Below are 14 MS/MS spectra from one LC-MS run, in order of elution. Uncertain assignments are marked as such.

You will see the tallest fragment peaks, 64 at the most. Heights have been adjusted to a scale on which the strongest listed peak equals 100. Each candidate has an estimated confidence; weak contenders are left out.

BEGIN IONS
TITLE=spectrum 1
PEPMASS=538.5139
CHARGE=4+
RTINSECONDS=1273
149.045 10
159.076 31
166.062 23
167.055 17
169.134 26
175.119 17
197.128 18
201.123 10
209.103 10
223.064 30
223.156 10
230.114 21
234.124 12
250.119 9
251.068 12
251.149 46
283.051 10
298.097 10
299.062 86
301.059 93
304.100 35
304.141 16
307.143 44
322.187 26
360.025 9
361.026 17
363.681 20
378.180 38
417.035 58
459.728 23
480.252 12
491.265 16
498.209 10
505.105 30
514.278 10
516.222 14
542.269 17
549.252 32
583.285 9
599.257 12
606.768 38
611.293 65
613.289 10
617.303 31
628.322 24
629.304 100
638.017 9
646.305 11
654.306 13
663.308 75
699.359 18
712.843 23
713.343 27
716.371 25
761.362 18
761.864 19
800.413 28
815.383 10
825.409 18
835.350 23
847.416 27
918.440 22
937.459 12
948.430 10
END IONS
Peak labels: y2 = 307.143, y3 = 378.180, y13 2+ = 761.362, b2 = 201.123, b5 = 542.269, b6 = 629.304, b6-H2O = 611.293, a5 = 514.278, y13 2+ iso1 = 761.864
Possible peptides:
#1 VTHGFSGADLTEIC(cam)QRAC(cam)K with an M+1 precursor - 0.35

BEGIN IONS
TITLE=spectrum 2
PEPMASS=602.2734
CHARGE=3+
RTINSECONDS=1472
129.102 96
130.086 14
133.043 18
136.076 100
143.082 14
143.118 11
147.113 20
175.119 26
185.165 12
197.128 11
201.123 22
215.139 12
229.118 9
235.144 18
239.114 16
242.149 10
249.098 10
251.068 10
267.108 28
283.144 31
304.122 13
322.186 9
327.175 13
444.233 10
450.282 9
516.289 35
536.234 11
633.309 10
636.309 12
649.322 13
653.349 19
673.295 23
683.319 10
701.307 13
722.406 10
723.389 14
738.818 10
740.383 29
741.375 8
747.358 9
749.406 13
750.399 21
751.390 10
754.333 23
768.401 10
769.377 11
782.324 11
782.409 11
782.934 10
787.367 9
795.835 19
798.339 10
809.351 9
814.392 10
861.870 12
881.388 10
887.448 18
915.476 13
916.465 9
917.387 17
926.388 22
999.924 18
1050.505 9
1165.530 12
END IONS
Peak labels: y2 = 215.139, b4 = 536.234, b5 = 649.322, b6 = 809.351, b11 2+ = 673.295, b12 2+ = 738.818, b13 2+ = 795.835, y2-H2O = 197.128, y8-H2O = 881.388, imm(C(cam)) = 133.043, imm(Y) = 136.076
Possible peptides:
#1 KYEDIC(cam)PSTHNMNVP - 0.90

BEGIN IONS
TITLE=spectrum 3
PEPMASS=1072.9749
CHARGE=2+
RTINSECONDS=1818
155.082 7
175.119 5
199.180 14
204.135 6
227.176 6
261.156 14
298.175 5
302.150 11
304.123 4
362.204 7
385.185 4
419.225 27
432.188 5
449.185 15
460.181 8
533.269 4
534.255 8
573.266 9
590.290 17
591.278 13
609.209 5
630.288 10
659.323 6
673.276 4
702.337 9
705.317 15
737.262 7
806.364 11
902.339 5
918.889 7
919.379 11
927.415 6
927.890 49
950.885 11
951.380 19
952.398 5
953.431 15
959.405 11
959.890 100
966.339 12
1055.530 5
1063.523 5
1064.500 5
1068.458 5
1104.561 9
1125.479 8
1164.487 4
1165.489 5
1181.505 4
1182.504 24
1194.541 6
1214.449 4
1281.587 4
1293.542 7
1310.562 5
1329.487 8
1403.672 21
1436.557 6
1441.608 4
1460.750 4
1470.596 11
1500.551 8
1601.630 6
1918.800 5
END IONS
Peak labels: y2 = 204.135, y3 = 261.156, y4 = 362.204, y5 = 419.225, y6 = 534.255, y7 = 591.278, y8 = 705.317, y9 = 806.364, y10 = 953.431, y11 = 1068.458, y12 = 1125.479, y13 = 1182.504, y14 = 1310.562, y15 = 1470.596, y16 = 1601.630, y19 2+ = 959.890, b2 = 227.176, y7-H2O = 573.266, y13-H2O = 1164.487, y13-NH3 = 1165.489, y14-NH3 = 1293.542, y19-H2O 2+ = 950.885, y19-NH3 2+ = 951.380, a2 = 199.180, internal-P(ox)GFM = 449.185
Possible peptides:
#1 IIP(ox)GFMC(cam)QGGDFTNGN(deam)GTGGK - 0.60
#2 IIPGFM(ox)C(cam)QGGDFTN(deam)GNGTGGK - 0.30
#3 IIPGFM(ox)C(cam)QGGDFTNGN(deam)GTGGK - 0.05

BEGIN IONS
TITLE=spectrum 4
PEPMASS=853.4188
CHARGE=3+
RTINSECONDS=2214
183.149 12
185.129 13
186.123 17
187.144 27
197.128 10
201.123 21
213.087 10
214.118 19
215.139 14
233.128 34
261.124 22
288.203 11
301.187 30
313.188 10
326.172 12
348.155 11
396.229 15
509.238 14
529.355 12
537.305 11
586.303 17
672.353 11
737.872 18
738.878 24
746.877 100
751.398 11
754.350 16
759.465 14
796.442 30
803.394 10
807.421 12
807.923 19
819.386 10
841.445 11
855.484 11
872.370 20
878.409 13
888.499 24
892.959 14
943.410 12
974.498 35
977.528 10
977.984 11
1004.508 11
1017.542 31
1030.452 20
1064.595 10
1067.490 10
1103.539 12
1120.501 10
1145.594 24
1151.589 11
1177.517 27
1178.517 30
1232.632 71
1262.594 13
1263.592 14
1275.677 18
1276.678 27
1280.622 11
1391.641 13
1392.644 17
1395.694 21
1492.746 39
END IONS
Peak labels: y2 = 288.203, y6 = 751.398, y17 2+ = 977.984, b2 = 185.129, y3-H2O 2+ = 186.123
Possible peptides:
#1 AIGSGSEGAQQALEEVYDKSM(ox)TLR with an M+2 precursor - 0.40

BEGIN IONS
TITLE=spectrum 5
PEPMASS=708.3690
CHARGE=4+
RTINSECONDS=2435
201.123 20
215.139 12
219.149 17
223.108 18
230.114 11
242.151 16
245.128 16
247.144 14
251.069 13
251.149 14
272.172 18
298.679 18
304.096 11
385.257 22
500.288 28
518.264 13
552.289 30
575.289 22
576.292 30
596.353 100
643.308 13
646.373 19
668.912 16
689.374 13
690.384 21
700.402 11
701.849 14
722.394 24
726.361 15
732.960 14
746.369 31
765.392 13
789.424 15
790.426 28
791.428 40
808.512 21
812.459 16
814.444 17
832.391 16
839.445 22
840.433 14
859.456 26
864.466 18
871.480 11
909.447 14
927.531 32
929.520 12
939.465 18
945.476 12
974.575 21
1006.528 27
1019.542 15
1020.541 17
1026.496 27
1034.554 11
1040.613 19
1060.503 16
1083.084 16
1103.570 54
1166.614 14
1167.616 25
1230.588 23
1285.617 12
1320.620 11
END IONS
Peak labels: y2 = 272.172, y6 = 596.353, y6 2+ = 298.679, y8 = 808.512, y16 2+ = 790.426, b2 = 201.123, b13 = 1320.620, b21 2+ = 1060.503, y14-H2O 2+ = 689.374
Possible peptides:
#1 VTSHQGPDDLQAALEGC(cam)AAVVIPAGVPR with an M+2 precursor - 0.75

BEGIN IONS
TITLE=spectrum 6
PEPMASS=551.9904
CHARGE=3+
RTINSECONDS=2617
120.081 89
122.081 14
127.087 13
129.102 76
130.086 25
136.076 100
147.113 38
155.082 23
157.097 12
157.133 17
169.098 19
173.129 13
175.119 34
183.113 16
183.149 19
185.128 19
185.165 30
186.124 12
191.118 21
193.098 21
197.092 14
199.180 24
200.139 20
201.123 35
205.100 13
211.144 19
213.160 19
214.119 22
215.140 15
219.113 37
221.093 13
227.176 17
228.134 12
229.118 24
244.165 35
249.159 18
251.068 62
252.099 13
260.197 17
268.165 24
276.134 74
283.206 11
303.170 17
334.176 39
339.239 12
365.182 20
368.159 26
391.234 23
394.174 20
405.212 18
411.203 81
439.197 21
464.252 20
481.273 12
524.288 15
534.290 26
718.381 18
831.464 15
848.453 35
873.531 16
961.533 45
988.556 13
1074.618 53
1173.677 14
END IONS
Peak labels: y1 = 147.113, y2 = 244.165, y3 = 391.234, y7 = 848.453, y8 = 961.533, y9 = 1074.618, y10 = 1173.677, b2 = 214.119, b5 = 481.273, y1-H2O = 129.102, y1-NH3 = 130.086, b2-NH3 = 197.092, b5-NH3 = 464.252, a2 = 186.124, internal-GPL = 268.165, imm(F) = 120.081
Possible peptides:
#1 VNGPLVILDDVKFPK - 0.99

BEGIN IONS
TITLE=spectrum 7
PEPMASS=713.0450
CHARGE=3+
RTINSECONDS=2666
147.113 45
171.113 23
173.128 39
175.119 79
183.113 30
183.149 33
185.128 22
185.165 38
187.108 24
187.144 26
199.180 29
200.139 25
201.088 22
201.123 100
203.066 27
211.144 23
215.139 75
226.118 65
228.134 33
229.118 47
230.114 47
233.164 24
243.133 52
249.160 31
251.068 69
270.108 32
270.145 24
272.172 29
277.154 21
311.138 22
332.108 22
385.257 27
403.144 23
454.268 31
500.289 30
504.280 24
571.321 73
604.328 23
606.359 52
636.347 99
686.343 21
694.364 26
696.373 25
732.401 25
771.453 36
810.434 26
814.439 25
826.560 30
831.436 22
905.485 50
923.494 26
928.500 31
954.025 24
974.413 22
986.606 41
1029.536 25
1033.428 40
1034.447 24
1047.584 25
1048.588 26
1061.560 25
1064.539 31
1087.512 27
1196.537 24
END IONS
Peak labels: y1 = 175.119, y5 = 571.321, y6 = 686.343, y7 = 814.439, y9 = 928.500, y10 = 1029.536, y17 2+ = 905.485, y18 2+ = 954.025, y18 3+ = 636.347, b2 = 229.118, b16 2+ = 831.436, b18 2+ = 923.494, y5-H2O 2+ = 277.154, a2 = 201.123, internal-KDPL = 454.268
Possible peptides:
#1 DLPPTVEQLLTGGKDPLADR with an M+2 precursor - 0.80
#2 DLPPTVEQ(deam)LLTGGKDPLADR with an M+1 precursor - 0.05

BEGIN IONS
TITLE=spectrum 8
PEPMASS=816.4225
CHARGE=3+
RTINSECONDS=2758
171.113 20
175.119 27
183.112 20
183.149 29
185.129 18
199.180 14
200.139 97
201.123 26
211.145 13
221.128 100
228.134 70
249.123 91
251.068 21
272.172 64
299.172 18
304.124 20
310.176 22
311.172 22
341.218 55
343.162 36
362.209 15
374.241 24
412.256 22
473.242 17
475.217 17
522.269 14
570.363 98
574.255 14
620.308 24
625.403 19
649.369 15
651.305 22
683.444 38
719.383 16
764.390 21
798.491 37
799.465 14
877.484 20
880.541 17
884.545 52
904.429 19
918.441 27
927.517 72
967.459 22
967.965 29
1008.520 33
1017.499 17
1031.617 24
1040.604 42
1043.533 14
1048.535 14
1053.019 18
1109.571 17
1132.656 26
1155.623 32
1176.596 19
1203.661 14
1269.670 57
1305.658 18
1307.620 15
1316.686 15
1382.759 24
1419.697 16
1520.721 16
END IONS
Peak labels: y2 = 310.176, y3 = 473.242, y4 = 620.308, y5 = 719.383, y9 = 1176.596, y11 = 1419.697, y12 = 1520.721, y16 2+ = 967.965, y17 2+ = 1017.499, y18 2+ = 1053.019, y19 2+ = 1109.571, b2 = 228.134, b3 = 341.218, b4 = 412.256, b10-H2O = 1008.520, a2 = 200.139
Possible peptides:
#1 NLLAVVEDATN(deam)QEEAKVFYYK with an M+2 precursor - 0.40
#2 NLLAVVEDATNQ(deam)EEAKVFYYK with an M+2 precursor - 0.30
#3 NLLAVVEDATNQEEAKVFYYK with an M+3 precursor - 0.15

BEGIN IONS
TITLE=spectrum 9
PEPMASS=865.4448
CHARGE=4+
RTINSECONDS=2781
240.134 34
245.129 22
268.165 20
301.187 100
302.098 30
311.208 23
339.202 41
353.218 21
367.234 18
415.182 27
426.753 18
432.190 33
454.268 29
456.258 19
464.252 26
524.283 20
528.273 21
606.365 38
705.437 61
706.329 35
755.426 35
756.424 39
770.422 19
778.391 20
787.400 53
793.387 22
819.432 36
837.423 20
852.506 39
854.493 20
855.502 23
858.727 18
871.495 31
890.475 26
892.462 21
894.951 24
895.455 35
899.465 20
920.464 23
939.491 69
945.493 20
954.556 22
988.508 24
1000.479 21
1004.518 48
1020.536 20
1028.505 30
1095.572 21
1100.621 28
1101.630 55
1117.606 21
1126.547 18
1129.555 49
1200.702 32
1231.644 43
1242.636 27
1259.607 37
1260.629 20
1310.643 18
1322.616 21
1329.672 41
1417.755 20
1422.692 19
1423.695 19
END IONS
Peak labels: y3 = 301.187, y4 = 464.252, y7 = 819.432, y8 = 890.475, y9 = 1004.518, y10 = 1117.606, y11 = 1231.644, y13 = 1417.755
Possible peptides:
#1 TVPAAVPGIVFLSGGQSEEEASVNLNAINQYPGK with an M+2 precursor - 0.50
#2 TVPAAVPGIVFLSGGQ(deam)SEEEASVNLNAINQYPGK with an M+1 precursor - 0.10

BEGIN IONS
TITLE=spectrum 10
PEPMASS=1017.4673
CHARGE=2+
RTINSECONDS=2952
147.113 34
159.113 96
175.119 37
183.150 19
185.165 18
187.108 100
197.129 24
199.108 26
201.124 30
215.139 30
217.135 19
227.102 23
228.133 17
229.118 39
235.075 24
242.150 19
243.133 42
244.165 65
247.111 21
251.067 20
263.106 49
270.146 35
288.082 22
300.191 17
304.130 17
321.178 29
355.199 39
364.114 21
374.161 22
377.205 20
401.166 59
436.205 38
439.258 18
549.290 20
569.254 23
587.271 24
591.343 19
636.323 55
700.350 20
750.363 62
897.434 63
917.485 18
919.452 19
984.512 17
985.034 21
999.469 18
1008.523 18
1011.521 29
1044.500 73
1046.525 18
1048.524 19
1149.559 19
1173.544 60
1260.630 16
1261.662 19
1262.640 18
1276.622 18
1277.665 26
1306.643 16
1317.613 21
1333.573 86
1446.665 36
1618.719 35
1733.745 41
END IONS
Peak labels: y1 = 147.113, y3 = 321.178, y4 = 436.205, y5 = 549.290, y6 = 636.323, y7 = 750.363, y8 = 897.434, y9 = 1044.500, y10 = 1173.544, y11 = 1333.573, y12 = 1446.665, y14 = 1618.719, y15 = 1733.745, b2 = 187.108, b3 = 300.191, b6 = 587.271, b7 = 700.350, b6-H2O = 569.254, a2 = 159.113, internal-SL = 201.124, internal-ID = 229.118, internal-DGD = 288.082, internal-IDGD = 401.166
Possible peptides:
#1 SVIDGDLC(cam)EFFNSLDSSK with an M+1 precursor - 0.99

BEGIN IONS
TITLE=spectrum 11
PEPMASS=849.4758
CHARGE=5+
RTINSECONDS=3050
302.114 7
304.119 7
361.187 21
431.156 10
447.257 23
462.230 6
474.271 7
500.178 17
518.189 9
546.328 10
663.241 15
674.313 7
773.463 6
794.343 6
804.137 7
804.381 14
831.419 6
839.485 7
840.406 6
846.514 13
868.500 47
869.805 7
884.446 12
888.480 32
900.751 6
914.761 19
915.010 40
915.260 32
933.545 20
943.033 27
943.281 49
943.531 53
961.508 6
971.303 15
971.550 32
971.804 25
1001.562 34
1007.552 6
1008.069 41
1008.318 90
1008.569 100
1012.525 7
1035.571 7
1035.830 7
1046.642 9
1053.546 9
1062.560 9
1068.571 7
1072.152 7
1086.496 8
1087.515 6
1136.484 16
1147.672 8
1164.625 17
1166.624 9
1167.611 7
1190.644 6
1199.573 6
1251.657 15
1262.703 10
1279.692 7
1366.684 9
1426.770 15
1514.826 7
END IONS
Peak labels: y4 = 462.230, y6 = 674.313, y8 = 884.446, y13 = 1514.826, y23 3+ = 868.500, b3 = 361.187, b4 = 474.271, b11-NH3 = 1166.624, b19-H2O 2+ = 1008.569
Possible peptides:
#1 NVFIIGATNRPDIIDPAILRPGRLDQLIYIPLPDEASR with an M+1 precursor - 0.55

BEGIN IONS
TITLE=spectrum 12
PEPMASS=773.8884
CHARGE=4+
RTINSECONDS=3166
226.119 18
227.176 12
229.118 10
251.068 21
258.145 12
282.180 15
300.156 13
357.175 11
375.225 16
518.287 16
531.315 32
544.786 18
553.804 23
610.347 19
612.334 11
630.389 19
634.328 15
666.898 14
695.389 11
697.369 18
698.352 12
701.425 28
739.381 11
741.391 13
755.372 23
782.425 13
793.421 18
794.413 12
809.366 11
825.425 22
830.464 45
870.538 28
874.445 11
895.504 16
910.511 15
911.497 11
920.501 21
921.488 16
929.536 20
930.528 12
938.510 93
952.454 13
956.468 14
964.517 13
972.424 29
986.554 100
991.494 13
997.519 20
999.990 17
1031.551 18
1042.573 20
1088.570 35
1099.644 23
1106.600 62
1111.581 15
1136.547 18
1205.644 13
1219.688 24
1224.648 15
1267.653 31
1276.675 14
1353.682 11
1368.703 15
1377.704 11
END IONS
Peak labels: no assignments
Possible peptides: no confident match

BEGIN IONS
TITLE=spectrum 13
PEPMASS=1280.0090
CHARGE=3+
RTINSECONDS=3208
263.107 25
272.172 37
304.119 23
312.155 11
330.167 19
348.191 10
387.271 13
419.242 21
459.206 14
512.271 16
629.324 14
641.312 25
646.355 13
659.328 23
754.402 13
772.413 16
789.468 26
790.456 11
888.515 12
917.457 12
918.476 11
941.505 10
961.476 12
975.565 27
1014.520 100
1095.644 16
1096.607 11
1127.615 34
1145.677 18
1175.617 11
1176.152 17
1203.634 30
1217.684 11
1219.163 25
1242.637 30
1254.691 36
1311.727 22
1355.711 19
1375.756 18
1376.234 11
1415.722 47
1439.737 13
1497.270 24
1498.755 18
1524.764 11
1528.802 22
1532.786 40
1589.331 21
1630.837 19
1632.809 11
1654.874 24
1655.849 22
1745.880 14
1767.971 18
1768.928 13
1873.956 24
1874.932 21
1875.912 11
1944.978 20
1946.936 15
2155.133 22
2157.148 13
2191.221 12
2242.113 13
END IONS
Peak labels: y3 = 387.271, y9 = 917.457, y10 = 1014.520, y11 = 1127.615, y12 = 1242.637, y13 = 1355.711, y16 = 1654.874, y17 = 1767.971, y21 2+ = 1095.644, y23 2+ = 1219.163, y24 2+ = 1254.691, y28 2+ = 1497.270, y29 2+ = 1532.786, y30 2+ = 1589.331, b3 = 330.167, b4 = 459.206, b6 = 659.328, b7 = 772.413, b3-H2O = 312.155, b6-H2O = 641.312, b7-H2O = 754.402
Possible peptides:
#1 SELESLLADEQLASC(cam)PVLLLGNKIDIPGAASEDVIR with an M+2 precursor - 0.90

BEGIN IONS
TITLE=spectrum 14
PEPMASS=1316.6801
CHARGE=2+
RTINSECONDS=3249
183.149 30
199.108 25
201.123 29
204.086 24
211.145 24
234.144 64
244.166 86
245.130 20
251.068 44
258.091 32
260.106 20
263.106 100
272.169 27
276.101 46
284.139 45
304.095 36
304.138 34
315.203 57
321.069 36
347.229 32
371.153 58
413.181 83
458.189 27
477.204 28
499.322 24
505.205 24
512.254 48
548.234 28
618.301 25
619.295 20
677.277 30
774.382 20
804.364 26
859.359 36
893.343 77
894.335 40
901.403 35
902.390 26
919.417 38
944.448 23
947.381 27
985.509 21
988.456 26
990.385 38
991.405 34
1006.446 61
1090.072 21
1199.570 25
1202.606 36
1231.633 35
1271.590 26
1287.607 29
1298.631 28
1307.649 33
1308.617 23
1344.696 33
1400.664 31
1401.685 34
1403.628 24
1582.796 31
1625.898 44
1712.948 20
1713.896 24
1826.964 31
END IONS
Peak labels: y2 = 244.166, y3 = 315.203, y5 = 499.322, y11 = 1231.633, y15 = 1625.898, y16 = 1712.948, y17 = 1826.964, b4 = 477.204, b5 = 548.234, b6 = 677.277, b8 = 919.417, b9 = 1006.446, b12 = 1287.607, b14 2+ = 774.382, b8-H2O = 901.403, b8-NH3 = 902.390, b9-H2O = 988.456, b17-NH3 2+ = 944.448, prec-NH3 2+ = 1307.649
Possible peptides:
#1 AFEEAEKNSPAIIFIDEIDAIAPK with an M+1 precursor - 0.99

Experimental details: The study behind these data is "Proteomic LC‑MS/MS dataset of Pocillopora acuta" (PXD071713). The sample material stems from Pocillopora acuta. The study asks which coral proteins change at the onset of metamorphosis, from swimming planula to the metamorphosis-committed settler (stage 4). Pools of larvae from distinct brooding Pocillopora acuta parent colonies were sampled at both stages to consider maternal carry-over effects. Cleaved with trypsin. MS/MS on Q Exactive HF, fragmentation by HCD.